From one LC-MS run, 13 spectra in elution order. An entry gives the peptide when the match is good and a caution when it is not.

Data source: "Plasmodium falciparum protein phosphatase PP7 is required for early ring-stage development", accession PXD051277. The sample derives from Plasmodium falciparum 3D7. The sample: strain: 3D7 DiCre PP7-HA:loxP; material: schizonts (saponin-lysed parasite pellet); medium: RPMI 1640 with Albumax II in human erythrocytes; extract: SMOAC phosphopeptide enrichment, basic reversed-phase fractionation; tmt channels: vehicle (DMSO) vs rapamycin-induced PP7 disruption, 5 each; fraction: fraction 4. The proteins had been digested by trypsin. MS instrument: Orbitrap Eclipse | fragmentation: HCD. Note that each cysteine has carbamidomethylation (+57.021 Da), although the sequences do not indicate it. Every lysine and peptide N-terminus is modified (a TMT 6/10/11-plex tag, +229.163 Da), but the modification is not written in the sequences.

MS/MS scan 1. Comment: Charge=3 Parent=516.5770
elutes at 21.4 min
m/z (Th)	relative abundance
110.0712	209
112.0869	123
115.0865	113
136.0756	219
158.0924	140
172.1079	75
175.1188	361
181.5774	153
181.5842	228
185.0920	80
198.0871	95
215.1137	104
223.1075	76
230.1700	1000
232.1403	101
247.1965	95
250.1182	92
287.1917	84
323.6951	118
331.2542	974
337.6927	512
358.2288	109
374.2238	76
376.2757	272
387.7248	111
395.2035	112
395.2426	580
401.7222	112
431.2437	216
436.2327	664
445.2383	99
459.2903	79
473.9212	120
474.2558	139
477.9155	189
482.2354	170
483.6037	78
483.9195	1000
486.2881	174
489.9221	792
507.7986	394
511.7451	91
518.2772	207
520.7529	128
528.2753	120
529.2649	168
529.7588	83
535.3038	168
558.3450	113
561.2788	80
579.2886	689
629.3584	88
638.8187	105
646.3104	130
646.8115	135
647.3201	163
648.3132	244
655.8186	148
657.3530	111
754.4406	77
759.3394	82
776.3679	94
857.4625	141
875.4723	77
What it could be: {"GSGSRQS[Phospho]PSYGR": "secure"}
Annotated peaks: 112.0869: imm. R-NH3, 136.0756: imm. Y, 158.0924: y1-NH3+, 175.1188: y1+, 215.1137: y2-NH3+, 230.1700: whole tag, 232.1403: y2+, 287.1917: b1+, 337.6927: b5++, 374.2238: b2+, 395.2035: y3+, 401.7222: b6++, 431.2437: b3+, 436.2327: b7-H3PO4++, 482.2354: y4+, 483.9195: precursor-H3PO4+++, 518.2772: b4+, 528.2753: b9-H3PO4++, 561.2788: y5-H2O+, 579.2886: y5+, 648.3132: y6-H3PO4+, 657.3530: b5-NH3+, 776.3679: y7-H3PO4+

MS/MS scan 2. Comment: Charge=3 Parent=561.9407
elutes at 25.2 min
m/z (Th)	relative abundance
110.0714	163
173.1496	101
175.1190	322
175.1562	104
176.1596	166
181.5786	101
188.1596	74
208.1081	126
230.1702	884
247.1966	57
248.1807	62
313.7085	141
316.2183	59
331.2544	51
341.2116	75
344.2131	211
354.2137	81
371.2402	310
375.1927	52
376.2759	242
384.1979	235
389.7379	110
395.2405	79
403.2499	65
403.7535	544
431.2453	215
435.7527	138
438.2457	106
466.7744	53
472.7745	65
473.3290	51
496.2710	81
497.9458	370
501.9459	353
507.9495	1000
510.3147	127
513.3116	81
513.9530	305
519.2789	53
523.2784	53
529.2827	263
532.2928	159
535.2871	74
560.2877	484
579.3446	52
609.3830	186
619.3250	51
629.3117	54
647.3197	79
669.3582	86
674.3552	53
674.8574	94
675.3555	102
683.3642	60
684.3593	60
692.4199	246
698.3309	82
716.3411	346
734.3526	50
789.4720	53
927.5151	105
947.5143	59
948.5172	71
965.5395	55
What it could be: {"NSESS[Phospho]PM[Oxidation]VRPVR": "secure"}
Annotated peaks: 175.1190: y1+, 230.1702: whole tag, 313.7085: y5++, 316.2183: a1+, 344.2131: b1+, 354.2137: y3-NH3+, 371.2402: y3+, 403.2499: a2+, 403.7535: y7-CH4SO++, 431.2453: b2+, 435.7527: y7++, 510.3147: y4-NH3+, 529.2827: precursor-H3PO4+++, 532.2928: a3+, 560.2877: b3+, 609.3830: y5-NH3+, 619.3250: a4+, 629.3117: b4-H2O+, 647.3197: b4+, 716.3411: b5-H3PO4+

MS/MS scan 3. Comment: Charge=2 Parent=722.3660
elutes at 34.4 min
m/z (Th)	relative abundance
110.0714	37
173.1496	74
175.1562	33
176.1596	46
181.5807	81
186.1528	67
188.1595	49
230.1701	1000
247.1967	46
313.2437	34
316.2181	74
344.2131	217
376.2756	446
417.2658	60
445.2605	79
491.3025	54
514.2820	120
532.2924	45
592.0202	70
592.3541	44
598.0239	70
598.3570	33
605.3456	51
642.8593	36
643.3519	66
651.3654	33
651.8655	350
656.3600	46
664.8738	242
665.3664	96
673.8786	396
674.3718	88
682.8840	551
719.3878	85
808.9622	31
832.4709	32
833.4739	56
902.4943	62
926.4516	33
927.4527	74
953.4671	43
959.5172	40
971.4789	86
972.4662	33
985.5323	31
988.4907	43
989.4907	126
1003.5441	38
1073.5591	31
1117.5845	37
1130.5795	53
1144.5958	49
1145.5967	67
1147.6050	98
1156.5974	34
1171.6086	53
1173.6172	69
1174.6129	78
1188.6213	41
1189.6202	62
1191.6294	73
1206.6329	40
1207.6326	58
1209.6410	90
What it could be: {"NTS[Phospho]INNDK": "secure"}
Annotated peaks: 230.1701: whole tag, 316.2181: a1+, 344.2131: b1+, 376.2756: y1+, 417.2658: a2+, 445.2605: b2+, 491.3025: y2+, 514.2820: b3-H3PO4+, 605.3456: y3+, 719.3878: y4+, 832.4709: y5+

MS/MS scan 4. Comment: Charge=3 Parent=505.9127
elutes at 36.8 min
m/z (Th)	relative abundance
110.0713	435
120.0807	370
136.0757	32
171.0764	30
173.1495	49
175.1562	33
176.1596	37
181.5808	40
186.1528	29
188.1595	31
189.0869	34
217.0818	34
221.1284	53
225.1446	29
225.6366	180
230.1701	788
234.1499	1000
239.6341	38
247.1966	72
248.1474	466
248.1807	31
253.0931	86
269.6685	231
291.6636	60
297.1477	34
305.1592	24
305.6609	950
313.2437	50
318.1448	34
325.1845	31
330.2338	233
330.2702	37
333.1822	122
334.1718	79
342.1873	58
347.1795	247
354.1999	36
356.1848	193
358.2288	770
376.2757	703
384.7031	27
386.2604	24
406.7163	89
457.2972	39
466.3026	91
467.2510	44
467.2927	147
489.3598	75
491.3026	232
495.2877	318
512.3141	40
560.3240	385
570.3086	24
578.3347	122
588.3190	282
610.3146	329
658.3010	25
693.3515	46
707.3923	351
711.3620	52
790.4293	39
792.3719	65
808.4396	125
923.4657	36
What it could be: {"QHDTFS[Phospho]DK": "secure"}
Annotated peaks: 110.0713: imm. H, 120.0807: imm. F, 189.0869: internal DT-CO, 217.0818: internal DT, 230.1701: whole tag, 239.6341: b2-NH3++, 248.1474: b2++, 253.0931: internal HD, 297.1477: b3-NH3++, 305.6609: b3++, 330.2338: a1+, 347.1795: b4-H2O++, 354.1999: y4-H3PO4++, 356.1848: b4++, 358.2288: b1+, 376.2757: y1+, 467.2927: a2+, 491.3026: y2+, 495.2877: b2+, 560.3240: y3-H3PO4+, 610.3146: b3+, 658.3010: y3+, 693.3515: b4-H2O+, 707.3923: y4-H3PO4+, 711.3620: b4+, 808.4396: y5-H3PO4+, 923.4657: y6-H3PO4+

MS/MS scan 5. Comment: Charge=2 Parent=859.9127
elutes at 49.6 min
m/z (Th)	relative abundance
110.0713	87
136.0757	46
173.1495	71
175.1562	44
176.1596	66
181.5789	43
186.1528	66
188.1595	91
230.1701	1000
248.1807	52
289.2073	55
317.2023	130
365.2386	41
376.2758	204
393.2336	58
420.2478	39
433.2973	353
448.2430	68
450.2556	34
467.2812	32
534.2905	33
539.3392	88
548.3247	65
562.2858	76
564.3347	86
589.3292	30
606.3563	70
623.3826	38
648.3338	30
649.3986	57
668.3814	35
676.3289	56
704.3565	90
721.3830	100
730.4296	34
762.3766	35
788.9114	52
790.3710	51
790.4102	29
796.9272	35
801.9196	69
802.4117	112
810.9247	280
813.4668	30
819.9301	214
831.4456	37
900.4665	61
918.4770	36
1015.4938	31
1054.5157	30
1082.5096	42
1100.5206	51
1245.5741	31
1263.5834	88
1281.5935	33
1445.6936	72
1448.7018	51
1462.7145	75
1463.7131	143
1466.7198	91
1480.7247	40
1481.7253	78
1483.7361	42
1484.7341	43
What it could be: {"SMNNNTS[Phospho]IDGK": "favoured", "SMNNNT[Phospho]SIDGK": "outside chance"}
Annotated peaks for the first candidate: 230.1701: whole tag, 289.2073: a1+, 317.2023: b1+, 376.2758: y1+, 420.2478: a2+, 433.2973: y2+, 448.2430: b2+, 534.2905: a3+, 548.3247: y3+, 562.2858: b3+, 648.3338: a4+, 676.3289: b4+, 730.4296: y5-H3PO4+, 762.3766: a5+, 790.3710: b5+, 810.9247: precursor-H3PO4++, 1245.5741: b10-H3PO4+
Likely co-fragmented peptide: YGRDS[Phospho]YEYK [z=2] - 450.2556: b2+, 539.3392: y2+, 606.3563: b3+, 668.3814: y3+, 721.3830: b4+, 831.4456: y4+

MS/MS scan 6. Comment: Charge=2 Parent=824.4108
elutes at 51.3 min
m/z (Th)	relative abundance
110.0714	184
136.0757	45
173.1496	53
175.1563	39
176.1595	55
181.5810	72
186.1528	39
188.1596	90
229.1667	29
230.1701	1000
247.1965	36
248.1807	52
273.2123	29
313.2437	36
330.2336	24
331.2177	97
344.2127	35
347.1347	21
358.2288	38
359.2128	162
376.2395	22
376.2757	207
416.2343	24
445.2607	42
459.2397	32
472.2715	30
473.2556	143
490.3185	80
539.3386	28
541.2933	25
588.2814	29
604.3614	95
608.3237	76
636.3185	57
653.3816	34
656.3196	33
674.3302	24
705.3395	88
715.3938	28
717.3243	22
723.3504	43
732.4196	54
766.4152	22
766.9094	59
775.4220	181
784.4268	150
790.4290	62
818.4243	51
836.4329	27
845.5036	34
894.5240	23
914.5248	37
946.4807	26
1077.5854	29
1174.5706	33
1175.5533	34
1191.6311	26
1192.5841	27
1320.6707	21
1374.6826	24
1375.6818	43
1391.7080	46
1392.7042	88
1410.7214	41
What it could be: {"ENYS[Phospho]LQNNK": "secure"}
Annotated peaks: 136.0757: imm. Y, 230.1701: whole tag, 331.2177: a1+, 359.2128: b1+, 376.2757: y1+, 445.2607: a2+, 473.2556: b2+, 490.3185: y2+, 588.2814: y7++, 604.3614: y3+, 608.3237: a3+, 636.3185: b3+, 705.3395: b4-H3PO4+, 715.3938: y4-NH3+, 732.4196: y4+, 775.4220: precursor-H3PO4++, 818.4243: b5-H3PO4+, 845.5036: y5+, 914.5248: y6-H3PO4+, 946.4807: b6-H3PO4+, 1077.5854: y7-H3PO4+, 1174.5706: b8-H3PO4+, 1191.6311: y8-H3PO4+

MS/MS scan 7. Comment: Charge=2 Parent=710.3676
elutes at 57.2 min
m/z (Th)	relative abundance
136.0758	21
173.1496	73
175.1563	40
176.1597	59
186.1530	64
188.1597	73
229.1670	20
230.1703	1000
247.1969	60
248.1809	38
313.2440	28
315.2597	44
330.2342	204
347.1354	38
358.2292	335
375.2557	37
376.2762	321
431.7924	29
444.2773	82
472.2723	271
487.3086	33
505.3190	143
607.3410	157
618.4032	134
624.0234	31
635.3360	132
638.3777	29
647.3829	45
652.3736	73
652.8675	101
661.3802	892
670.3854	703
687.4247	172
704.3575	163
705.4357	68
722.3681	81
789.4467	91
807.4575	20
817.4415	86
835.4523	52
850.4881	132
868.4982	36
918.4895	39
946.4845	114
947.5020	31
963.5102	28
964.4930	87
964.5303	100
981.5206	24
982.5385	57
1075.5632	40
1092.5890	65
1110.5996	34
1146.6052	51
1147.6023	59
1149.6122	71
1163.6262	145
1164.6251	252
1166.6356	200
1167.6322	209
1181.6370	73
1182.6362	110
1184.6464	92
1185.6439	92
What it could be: {"QNYS[Phospho]LEK": "secure"}
Annotated peaks: 136.0758: imm. Y, 230.1703: whole tag, 330.2342: a1+, 358.2292: b1+, 376.2762: y1+, 444.2773: a2+, 472.2723: b2+, 487.3086: y2-H2O+, 505.3190: y2+, 607.3410: a3+, 618.4032: y3+, 635.3360: b3+, 661.3802: precursor-H3PO4++, 687.4247: y4-H3PO4+, 704.3575: b4-H3PO4+, 817.4415: b5-H3PO4+, 850.4881: y5-H3PO4+, 946.4845: b6-H3PO4+, 964.5303: y6-H3PO4+

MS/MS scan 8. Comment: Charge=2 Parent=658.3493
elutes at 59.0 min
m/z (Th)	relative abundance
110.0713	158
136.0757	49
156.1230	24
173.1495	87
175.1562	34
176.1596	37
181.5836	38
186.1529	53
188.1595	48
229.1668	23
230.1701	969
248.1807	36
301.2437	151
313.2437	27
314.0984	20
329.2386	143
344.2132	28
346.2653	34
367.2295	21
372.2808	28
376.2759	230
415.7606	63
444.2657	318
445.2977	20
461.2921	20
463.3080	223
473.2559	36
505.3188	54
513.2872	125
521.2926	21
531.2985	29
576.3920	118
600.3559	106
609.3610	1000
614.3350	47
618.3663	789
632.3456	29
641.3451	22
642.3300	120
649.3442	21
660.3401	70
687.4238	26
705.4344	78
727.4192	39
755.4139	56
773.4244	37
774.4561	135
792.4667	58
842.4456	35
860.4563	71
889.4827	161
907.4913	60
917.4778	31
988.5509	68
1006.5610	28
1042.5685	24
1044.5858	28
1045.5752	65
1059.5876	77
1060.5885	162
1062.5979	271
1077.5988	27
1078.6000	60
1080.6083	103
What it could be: {"VDS[Phospho]EISK": "secure"}
Annotated peaks: 230.1701: whole tag, 301.2437: a1+, 329.2386: b1+, 344.2132: y4-H2O++, 376.2759: y1+, 444.2657: b2+, 445.2977: y2-H2O+, 463.3080: y2+, 513.2872: b3-H3PO4+, 576.3920: y3+, 609.3610: precursor-H3PO4++, 642.3300: b4-H3PO4+, 649.3442: precursor-H2O++, 687.4238: y4-H2O+, 705.4344: y4+, 755.4139: b5-H3PO4+, 774.4561: y5-H3PO4+, 842.4456: b6-H3PO4+, 889.4827: y6-H3PO4+

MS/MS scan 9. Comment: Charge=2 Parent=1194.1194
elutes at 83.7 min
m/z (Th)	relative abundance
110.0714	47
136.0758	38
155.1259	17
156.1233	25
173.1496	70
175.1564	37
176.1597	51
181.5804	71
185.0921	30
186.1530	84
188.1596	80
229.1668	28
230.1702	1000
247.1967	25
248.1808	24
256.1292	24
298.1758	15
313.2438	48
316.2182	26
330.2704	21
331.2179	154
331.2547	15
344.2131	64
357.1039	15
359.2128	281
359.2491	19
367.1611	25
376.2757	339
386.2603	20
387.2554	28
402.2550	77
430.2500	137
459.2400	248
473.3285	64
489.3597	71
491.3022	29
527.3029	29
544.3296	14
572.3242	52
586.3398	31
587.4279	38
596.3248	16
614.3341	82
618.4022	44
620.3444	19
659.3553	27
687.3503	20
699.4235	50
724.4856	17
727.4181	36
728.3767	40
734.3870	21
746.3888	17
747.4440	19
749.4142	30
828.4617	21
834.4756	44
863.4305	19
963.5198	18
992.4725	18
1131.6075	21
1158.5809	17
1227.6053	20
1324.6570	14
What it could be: {"NDISS[Phospho]VLKEENEDK": "probable"}
Annotated peaks: 230.1702: whole tag, 316.2182: a1+, 344.2131: b1+, 359.2491: y1-NH3+, 376.2757: y1+, 459.2400: b2+, 491.3022: y2+, 544.3296: a3+, 572.3242: b3+, 620.3444: y3+, 659.3553: b4+, 728.3767: b5-H3PO4+, 734.3870: y4+, 863.4305: y5+, 992.4725: y6+

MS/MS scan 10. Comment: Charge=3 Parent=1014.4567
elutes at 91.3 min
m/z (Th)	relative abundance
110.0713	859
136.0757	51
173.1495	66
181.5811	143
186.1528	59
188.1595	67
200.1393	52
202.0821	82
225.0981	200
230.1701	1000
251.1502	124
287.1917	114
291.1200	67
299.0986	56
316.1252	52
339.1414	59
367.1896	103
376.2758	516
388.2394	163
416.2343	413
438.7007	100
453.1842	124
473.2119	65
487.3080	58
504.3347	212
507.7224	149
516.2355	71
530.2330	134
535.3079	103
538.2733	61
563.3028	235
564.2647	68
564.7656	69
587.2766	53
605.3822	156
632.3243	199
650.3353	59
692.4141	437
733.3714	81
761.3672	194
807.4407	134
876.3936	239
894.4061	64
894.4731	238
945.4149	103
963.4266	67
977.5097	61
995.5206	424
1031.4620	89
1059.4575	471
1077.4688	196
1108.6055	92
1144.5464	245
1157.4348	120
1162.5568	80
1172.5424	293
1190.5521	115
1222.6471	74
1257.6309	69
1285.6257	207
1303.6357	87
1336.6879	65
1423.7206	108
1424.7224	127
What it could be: {"GEFSEDS[Phospho]NIIHS[Phospho]NNITSDSTQK": "favoured", "GEFS[Phospho]EDSNIIHS[Phospho]NNITSDSTQK": "outside chance"}
Annotated peaks for the first candidate: 110.0713: imm. H, 230.1701: whole tag, 251.1502: internal IH, 287.1917: b1+, 376.2758: y1+, 388.2394: a2+, 416.2343: b2+, 487.3080: y2-NH3+, 504.3347: y2+, 535.3079: a3+, 563.3028: b3+, 605.3822: y3+, 632.3243: b4-H2O+, 650.3353: b4+, 692.4141: y4+, 761.3672: b5-H2O+, 807.4407: y5+, 876.3936: b6-H2O+, 894.4061: b6+, 894.4731: y6+, 963.4266: b7-H3PO4+, 977.5097: y7-H2O+, 995.5206: y7+, 1077.4688: b8-H3PO4+, 1108.6055: y8+, 1157.4348: b8-H2O+, 1190.5521: b9-H3PO4+, 1222.6471: y9+, 1303.6357: b10-H3PO4+, 1336.6879: y10+

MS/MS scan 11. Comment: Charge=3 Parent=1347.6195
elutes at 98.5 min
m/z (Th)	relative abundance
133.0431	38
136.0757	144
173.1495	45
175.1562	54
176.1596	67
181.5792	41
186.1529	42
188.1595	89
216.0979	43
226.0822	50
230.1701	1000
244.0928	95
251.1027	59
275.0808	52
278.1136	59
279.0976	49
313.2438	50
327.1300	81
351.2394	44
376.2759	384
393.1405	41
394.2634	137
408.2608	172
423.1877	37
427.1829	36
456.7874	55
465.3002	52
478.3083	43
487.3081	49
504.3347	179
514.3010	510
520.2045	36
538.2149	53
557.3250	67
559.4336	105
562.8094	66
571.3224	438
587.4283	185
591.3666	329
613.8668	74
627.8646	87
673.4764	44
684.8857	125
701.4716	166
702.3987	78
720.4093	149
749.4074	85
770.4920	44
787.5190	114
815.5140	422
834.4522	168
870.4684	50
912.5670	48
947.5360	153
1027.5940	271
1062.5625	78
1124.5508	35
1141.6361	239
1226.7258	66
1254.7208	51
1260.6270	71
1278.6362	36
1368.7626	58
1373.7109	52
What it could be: {"KNNPDNINECNNYDYNEIS[Phospho]EDLNESQK": "favoured", "KNNPDNINECNNY[Phospho]DYNEISEDLNESQK": "outside chance", "KNNPDNINECNNYDY[Phospho]NEISEDLNESQK": "outside chance"}
Annotated peaks for the first candidate: 133.0431: imm. C(cam), 136.0757: imm. Y, 216.0979: internal SQ, 226.0822: internal NE-H2O, 230.1701: whole tag, 244.0928: internal NE, 251.1027: internal YD-CO, 275.0808: internal CN, 278.1136: internal NY, 279.0976: internal YD, 327.1300: internal NPD, 351.2394: b2++, 376.2759: y1+, 393.1405: internal NYD, 408.2608: b3++, 456.7874: b4++, 487.3081: y2-NH3+, 504.3347: y2+, 514.3010: b5++, 559.4336: a1+, 562.8094: b6-NH3++, 571.3224: b6++, 587.4283: b1+, 591.3666: y3+, 627.8646: b7++, 673.4764: a2+, 684.8857: b8++, 701.4716: b2+, 702.3987: y4-H2O+, 720.4093: y4+, 749.4074: b9++, 787.5190: a3+, 815.5140: b3+, 834.4522: y5+, 912.5670: b4+, 947.5360: y6+, 1027.5940: b5+, 1062.5625: y7+, 1141.6361: b6+, 1226.7258: a7+, 1254.7208: b7+, 1260.6270: y9-H3PO4+, 1368.7626: b8+, 1373.7109: y10-H3PO4+

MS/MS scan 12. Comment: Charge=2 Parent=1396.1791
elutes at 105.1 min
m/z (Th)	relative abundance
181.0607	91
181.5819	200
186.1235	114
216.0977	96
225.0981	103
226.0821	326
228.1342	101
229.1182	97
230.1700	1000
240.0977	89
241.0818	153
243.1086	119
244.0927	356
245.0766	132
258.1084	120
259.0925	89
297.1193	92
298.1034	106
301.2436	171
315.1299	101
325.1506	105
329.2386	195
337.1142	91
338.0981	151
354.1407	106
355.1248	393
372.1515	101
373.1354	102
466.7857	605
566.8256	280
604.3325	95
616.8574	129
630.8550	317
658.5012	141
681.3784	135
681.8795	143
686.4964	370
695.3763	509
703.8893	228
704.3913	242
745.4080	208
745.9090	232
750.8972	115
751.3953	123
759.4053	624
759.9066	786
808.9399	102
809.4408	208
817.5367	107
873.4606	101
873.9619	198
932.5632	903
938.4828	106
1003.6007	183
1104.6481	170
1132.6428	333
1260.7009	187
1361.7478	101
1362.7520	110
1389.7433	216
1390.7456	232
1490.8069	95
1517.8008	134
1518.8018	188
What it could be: {"VKMDAEQEQVEENVQNEANE": "secure"}
Annotated peaks: 230.1700: whole tag, 244.0927: y2-H2O+, 245.0766: y2-NH3+, 301.2436: a1+, 315.1299: y3-H2O+, 329.2386: b1+, 354.1407: internal QNE-H2O, 355.1248: internal EEN-H2O, 372.1515: internal QNE, 373.1354: internal EEN, 604.3325: internal KMD, 658.5012: a2+, 686.4964: b2+, 808.9399: b10++, 817.5367: b3+, 873.4606: b11++, 873.9619: b11++ 13C, 932.5632: b4+, 1003.6007: b5+, 1104.6481: a6+, 1132.6428: b6+, 1260.7009: b7+, 1361.7478: a8+, 1362.7520: a8+ 13C, 1389.7433: b8+, 1390.7456: b8+ 13C, 1517.8008: b9+, 1518.8018: b9+ 13C

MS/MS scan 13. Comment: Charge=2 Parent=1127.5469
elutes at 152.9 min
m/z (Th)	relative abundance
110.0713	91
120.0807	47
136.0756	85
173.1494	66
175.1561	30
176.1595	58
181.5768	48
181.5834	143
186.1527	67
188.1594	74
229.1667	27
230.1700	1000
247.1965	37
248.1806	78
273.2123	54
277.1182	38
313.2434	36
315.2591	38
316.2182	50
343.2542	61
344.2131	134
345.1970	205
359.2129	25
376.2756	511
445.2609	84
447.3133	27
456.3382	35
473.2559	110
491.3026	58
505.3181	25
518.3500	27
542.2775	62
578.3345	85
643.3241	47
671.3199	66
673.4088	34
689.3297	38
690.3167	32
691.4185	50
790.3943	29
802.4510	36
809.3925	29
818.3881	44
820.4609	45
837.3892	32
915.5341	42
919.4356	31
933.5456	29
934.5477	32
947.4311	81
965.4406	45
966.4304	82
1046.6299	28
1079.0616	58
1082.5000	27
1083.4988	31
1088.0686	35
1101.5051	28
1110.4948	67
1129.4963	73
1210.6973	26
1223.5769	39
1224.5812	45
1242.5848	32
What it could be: {"NES[Phospho]EFEYLLELSDK": "secure"}
Annotated peaks: 120.0807: imm. F, 136.0756: imm. Y, 230.1700: whole tag, 316.2182: a1+, 344.2131: b1+, 376.2756: y1+, 445.2609: a2+, 473.2559: b2+, 491.3026: y2+, 542.2775: b3-H3PO4+, 578.3345: y3+, 671.3199: b4-H3PO4+, 673.4088: y4-H2O+, 691.4185: y4+, 802.4510: y5-H2O+, 818.3881: b5-H3PO4+, 820.4609: y5+, 915.5341: y6-H2O+, 933.5456: y6+, 934.5477: y6+ 13C, 947.4311: b6-H3PO4+, 1046.6299: y7+, 1110.4948: b7-H3PO4+, 1223.5769: b8-H3PO4+, 1224.5812: b8-H3PO4+ 13C